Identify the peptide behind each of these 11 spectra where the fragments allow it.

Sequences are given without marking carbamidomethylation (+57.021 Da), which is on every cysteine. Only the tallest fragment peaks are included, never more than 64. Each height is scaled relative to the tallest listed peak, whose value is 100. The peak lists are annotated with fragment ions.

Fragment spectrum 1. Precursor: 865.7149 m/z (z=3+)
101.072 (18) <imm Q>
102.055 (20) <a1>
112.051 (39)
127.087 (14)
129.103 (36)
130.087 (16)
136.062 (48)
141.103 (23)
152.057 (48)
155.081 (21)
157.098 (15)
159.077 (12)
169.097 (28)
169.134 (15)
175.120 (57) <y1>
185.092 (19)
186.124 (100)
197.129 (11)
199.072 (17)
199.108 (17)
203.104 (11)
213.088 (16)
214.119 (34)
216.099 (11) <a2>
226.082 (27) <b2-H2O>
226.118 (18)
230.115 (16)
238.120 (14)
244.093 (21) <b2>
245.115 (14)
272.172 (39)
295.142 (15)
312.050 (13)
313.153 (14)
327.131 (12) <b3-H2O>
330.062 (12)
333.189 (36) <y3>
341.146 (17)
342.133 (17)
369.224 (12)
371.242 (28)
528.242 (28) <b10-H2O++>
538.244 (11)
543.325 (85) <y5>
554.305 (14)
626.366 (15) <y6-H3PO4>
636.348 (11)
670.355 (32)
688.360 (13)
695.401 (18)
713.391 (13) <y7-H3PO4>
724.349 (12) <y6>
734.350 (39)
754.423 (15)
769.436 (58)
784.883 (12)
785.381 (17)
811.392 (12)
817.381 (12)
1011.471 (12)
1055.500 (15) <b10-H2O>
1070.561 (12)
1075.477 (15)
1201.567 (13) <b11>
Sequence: ENTSGPRPYAQTGVS(+79.97)GTST(+79.97)PIGTR with an M+1 precursor
Reliability: leaning
Close rivals: ENTSGPRPYAQTGVSGT(+79.97)ST(+79.97)PIGTR with an M+1 precursor, doubtful
These differ only in where the modification sits.

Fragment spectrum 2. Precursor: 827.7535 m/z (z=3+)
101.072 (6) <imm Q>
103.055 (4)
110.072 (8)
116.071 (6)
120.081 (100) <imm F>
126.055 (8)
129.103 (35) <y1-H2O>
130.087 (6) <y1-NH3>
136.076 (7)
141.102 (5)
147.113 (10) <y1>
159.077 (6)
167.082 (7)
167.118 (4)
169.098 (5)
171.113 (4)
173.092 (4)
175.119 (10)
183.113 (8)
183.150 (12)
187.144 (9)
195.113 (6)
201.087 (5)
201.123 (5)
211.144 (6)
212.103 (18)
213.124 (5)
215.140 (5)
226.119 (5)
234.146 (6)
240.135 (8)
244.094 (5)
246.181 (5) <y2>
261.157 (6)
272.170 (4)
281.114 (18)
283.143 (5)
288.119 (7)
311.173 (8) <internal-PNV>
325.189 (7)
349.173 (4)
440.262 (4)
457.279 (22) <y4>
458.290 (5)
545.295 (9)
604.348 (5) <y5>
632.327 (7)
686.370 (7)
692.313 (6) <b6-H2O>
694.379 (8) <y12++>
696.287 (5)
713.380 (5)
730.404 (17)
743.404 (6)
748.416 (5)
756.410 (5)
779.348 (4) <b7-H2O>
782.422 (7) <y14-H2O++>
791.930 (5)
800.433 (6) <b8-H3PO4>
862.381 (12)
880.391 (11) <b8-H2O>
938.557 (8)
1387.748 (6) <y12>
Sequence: ARTTS(+79.97)LSTPPPPNQFSLFPNVK with an M+2 precursor
Reliability: doubtful
Close rivals: ARTT(+79.97)SLSTPPPPNQFSLFPNVK with an M+2 precursor, doubtful; ART(+79.97)TSLSTPPPPNQFSLFPNVK with an M+2 precursor, doubtful; ARTTSLST(+79.97)PPPPNQFSLFPNVK with an M+2 precursor, doubtful
These differ only in where the modification sits.
Protein: CRIB domain-containing protein (NCU00142, Q7RWV1)

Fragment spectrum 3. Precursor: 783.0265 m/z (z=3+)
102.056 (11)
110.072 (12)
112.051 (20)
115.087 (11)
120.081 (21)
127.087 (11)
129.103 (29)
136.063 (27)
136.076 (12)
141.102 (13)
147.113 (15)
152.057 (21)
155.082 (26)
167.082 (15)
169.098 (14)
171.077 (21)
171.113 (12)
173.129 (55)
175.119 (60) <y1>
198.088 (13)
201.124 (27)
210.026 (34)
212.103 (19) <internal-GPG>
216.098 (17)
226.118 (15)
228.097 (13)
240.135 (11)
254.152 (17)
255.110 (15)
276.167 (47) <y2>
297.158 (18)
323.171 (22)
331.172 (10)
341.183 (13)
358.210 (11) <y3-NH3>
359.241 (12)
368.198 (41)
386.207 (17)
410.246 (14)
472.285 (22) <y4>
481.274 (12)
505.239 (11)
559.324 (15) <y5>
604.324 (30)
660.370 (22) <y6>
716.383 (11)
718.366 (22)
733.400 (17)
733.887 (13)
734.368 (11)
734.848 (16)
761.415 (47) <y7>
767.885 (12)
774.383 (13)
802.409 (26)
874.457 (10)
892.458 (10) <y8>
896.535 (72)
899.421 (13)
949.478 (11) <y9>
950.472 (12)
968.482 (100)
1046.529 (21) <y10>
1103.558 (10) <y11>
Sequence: RQTGM(+15.99)GALGS(+79.97)TSGPGMTTSPVTR with an M+1 precursor
Reliability: tentative
Close rivals: RQTGM(+15.99)GALGSTS(+79.97)GPGMTTSPVTR with an M+1 precursor, doubtful; RQT(+79.97)GM(+15.99)GALGSTSGPGMTTSPVTR with an M+1 precursor, doubtful; RQTGM(+15.99)GALGST(+79.97)SGPGMTTSPVTR with an M+1 precursor, doubtful
These differ only in where the modification sits.
Protein: phosphoinositide 5-phosphatase (NCU03298, Q7SEP4)

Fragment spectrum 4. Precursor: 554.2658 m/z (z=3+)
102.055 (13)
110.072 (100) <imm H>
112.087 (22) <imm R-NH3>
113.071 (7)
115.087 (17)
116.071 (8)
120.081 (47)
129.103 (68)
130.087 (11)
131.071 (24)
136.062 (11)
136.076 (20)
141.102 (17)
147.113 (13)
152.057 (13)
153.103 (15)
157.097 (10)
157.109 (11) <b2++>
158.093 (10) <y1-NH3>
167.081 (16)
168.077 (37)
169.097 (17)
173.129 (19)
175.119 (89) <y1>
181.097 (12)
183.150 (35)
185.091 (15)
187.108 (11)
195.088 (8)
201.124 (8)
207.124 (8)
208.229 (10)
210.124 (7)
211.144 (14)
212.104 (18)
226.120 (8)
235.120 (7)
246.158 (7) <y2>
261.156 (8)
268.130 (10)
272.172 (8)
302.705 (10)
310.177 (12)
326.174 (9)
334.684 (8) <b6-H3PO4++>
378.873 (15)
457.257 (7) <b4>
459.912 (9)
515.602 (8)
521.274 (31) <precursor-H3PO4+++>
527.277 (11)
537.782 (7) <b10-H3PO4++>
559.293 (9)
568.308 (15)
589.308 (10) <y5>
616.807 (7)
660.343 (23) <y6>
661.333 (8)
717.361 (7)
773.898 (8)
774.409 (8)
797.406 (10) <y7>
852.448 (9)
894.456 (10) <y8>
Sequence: RRGSQT(+79.97)PHATQNAR with an M+1 precursor
Reliability: fairly confident
Close rivals: RRGS(+79.97)QTPHATQNAR with an M+1 precursor, doubtful
These differ only in where the modification sits.
Monoisotopic mass: 1658.7751 Da
Explained intensity: 32%
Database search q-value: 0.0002
Protein: Nuclear pore protein (NCU01702, Q7RVQ2)
Residues whose order the peaks leave open: G3-S4, Q5-T6, T10-N12

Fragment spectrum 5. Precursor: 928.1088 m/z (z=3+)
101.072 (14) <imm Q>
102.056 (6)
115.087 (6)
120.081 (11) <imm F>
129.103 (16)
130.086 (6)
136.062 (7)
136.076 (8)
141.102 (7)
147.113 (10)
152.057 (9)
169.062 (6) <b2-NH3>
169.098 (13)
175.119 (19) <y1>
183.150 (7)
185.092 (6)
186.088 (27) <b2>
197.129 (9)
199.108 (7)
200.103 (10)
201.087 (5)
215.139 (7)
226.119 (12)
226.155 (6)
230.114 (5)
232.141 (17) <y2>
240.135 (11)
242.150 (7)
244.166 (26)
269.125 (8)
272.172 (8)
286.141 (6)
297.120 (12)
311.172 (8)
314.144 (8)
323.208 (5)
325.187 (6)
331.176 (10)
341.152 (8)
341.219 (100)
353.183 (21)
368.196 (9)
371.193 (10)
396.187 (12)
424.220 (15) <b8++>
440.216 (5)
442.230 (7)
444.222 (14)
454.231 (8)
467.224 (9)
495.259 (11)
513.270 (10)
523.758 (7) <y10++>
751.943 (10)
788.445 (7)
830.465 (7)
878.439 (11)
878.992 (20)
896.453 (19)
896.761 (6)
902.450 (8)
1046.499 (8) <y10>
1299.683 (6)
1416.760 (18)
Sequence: ANVPQLSHPQQSGPLT(+79.97)PPQSNGSFGR with an M+1 precursor
Reliability: tentative
Close rivals: ANVPQLSHPQQS(+79.97)GPLTPPQSNGSFGR with an M+1 precursor, doubtful; ANVPQLS(+79.97)HPQQSGPLTPPQSNGSFGR with an M+1 precursor, doubtful
These differ only in where the modification sits.

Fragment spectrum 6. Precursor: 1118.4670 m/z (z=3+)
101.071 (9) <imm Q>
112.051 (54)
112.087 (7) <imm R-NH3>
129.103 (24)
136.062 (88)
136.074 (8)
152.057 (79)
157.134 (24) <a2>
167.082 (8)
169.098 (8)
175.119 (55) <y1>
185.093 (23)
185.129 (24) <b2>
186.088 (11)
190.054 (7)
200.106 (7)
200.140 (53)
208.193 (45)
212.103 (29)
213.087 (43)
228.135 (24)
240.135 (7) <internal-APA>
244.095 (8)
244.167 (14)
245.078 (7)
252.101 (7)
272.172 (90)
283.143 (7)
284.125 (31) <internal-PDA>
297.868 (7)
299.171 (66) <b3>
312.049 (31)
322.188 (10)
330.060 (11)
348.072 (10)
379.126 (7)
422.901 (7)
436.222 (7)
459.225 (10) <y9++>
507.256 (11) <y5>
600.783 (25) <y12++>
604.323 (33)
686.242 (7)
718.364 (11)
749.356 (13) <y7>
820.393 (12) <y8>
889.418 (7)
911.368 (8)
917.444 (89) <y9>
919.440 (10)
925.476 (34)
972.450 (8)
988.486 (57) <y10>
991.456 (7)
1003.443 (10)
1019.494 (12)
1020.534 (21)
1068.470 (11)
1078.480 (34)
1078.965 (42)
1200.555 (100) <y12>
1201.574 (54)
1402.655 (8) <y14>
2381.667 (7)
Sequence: IANLDDDDS(+79.97)VHSTENDQTTPDAPANQSSASR with an M+2 precursor
Reliability: doubtful
Close rivals: IANLDDDDSVHS(+79.97)TENDQTTPDAPANQSSASR with an M+2 precursor, doubtful; IANLDDDDSVHST(+79.97)ENDQTTPDAPANQSSASR with an M+2 precursor, doubtful; IANLDDDDSVHSTENDQTT(+79.97)PDAPANQSSASR with an M+2 precursor, doubtful
These differ only in where the modification sits.

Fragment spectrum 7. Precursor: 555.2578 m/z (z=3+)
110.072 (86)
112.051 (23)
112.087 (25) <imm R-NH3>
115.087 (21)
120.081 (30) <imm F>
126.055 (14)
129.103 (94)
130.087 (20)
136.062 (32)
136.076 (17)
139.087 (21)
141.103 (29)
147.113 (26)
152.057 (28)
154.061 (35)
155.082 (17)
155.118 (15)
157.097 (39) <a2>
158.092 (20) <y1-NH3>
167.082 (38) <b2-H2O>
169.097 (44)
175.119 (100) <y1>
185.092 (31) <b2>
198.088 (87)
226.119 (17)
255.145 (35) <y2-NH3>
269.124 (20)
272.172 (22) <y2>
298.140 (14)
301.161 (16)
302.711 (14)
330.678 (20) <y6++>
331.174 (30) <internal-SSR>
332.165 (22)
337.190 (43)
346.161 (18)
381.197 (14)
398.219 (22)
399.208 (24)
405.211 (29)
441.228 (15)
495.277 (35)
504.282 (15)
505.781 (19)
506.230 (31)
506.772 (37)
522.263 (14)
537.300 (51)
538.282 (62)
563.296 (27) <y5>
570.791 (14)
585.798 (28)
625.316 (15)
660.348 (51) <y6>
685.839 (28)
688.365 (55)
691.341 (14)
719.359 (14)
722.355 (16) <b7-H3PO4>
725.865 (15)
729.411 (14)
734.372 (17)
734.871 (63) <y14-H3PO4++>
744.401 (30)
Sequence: PSSRPQS(+79.97)PSPSGFPR
Reliability: tentative
Close rivals: PSS(+79.97)RPQSPSPSGFPR, doubtful; PSSRPQSPS(+79.97)PSGFPR, doubtful
These differ only in where the modification sits.
Protein: choline-phosphate cytidylyltransferase (NCU03880, Q7RXH0)

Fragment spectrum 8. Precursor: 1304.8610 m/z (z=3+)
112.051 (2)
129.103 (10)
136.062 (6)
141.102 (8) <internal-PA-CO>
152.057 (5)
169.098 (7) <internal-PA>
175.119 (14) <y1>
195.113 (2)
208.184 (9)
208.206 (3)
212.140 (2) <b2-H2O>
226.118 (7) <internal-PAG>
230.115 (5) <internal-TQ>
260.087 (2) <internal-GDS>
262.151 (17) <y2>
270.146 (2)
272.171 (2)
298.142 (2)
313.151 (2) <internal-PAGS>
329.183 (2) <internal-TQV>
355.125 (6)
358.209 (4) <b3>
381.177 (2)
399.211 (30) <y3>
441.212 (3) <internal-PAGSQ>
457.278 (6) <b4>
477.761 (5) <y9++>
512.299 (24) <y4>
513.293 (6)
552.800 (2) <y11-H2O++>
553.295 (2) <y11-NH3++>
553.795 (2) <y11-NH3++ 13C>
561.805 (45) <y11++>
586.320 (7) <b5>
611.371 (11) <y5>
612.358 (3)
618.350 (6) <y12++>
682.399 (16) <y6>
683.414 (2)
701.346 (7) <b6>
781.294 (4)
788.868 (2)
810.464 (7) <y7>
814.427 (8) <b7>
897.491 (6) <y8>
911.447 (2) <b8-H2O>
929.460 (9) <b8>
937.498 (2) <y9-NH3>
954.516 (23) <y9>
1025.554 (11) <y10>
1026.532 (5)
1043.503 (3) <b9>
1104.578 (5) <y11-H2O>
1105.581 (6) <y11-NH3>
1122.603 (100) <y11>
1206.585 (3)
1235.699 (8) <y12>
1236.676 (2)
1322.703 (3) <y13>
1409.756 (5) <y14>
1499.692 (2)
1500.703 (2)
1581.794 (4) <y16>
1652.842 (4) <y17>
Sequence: KTQVEDLDNS(+79.97)S(+79.97)DDES(+79.97)DIEAGDSSLPAGSQAVIHSR
Reliability: fairly confident
Close rivals: none
Monoisotopic mass: 3911.5661 Da
Precursor mass error: -1.2 ppm
Explained intensity: 84%
Protein: Nascent polypeptide-associated complex subunit alpha (npc-1, Q7SI17)
Residues whose order the peaks leave open: K1-Q3, S10-E18, G20-D21

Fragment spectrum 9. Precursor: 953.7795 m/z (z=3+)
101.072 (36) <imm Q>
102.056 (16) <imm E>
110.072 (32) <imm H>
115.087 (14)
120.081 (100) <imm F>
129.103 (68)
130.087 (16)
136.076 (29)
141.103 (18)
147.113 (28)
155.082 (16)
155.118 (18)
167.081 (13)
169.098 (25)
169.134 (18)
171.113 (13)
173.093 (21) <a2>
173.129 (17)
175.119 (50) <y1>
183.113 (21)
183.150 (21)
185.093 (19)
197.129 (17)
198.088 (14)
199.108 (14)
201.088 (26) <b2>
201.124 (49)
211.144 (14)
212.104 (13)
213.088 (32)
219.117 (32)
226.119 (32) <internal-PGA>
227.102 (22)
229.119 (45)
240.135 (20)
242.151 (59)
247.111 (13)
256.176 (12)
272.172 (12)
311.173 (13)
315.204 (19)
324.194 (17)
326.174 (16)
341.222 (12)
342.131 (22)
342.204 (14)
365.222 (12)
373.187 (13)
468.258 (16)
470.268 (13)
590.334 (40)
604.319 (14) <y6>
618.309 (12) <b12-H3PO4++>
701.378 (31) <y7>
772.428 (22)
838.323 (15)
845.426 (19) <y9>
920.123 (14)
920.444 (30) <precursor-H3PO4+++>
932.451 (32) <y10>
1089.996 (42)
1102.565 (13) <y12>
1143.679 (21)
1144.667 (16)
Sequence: AES(+79.97)TVSGQRHSISFTSGLSGSPPGAGFR with an M+2 precursor
Reliability: doubtful
Close rivals: AEST(+79.97)VSGQRHSISFTSGLSGSPPGAGFR with an M+2 precursor, doubtful; AESTVS(+79.97)GQRHSISFTSGLSGSPPGAGFR with an M+2 precursor, doubtful; AESTVSGQRHS(+79.97)ISFTSGLSGSPPGAGFR with an M+2 precursor, doubtful
These differ only in where the modification sits.
Protein: Uncharacterized protein (NCU02526, Q7SHT7)

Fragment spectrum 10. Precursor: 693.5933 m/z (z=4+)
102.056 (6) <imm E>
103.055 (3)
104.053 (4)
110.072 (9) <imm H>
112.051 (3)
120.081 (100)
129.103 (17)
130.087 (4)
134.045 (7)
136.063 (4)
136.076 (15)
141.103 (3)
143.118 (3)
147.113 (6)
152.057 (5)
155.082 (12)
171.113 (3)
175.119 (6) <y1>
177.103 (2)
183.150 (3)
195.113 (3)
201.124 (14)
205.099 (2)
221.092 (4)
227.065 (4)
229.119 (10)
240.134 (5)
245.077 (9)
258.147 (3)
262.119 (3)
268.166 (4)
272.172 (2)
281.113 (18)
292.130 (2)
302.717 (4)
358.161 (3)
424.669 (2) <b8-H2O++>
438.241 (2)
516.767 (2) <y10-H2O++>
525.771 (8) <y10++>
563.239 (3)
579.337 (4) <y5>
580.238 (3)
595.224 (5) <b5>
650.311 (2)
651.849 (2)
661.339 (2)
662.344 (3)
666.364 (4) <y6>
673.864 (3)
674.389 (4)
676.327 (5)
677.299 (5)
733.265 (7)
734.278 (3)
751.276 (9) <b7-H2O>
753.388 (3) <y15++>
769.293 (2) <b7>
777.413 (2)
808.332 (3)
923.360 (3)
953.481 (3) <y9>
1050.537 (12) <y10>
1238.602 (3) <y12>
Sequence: RDS(+79.97)GVSSPPISTPGISTPGTESPHGLR with an M+2 precursor
Reliability: leaning
Close rivals: RDSGVSS(+79.97)PPISTPGISTPGTESPHGLR with an M+2 precursor, doubtful
These differ only in where the modification sits.
Protein: Glycerol-3-phosphate O-acyltransferase (NCU05985, Q7S211)

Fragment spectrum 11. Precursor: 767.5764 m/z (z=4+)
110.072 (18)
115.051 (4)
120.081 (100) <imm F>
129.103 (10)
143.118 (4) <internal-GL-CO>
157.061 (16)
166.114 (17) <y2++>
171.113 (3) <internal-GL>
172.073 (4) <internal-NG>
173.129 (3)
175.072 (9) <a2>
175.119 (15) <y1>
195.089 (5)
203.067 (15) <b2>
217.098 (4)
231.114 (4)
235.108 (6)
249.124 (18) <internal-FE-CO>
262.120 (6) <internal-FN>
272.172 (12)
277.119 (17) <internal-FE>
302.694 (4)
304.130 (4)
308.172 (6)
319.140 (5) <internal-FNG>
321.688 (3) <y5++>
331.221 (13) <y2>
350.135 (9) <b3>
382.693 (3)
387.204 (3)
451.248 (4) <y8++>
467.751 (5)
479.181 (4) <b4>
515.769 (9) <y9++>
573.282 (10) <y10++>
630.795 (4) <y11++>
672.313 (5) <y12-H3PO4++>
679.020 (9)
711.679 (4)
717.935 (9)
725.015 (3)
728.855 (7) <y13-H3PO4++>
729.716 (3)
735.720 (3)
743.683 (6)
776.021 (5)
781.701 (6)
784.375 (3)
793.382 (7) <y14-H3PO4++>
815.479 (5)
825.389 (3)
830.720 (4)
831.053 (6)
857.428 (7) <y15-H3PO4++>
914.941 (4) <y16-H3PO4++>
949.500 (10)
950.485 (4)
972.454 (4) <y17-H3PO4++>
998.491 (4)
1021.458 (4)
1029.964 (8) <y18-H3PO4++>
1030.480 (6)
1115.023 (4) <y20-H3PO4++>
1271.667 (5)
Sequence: SDFEFNGLDDDKELT(+79.97)DDEATSPVDRR with an M+1 precursor
Reliability: leaning
Close rivals: SDFEFN(+0.98)GLDDDKELT(+79.97)DDEATSPVDRR, doubtful
Either deamidation, or the instrument picked a heavier isotope.
Protein: Mannosyl-oligosaccharide glucosidase (NCU01768, Q7RU87)

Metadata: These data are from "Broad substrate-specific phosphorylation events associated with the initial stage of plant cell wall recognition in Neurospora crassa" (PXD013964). Sample from Neurospora crassa. The proteins had been digested by trypsin. The spectra were recorded on Q Exactive.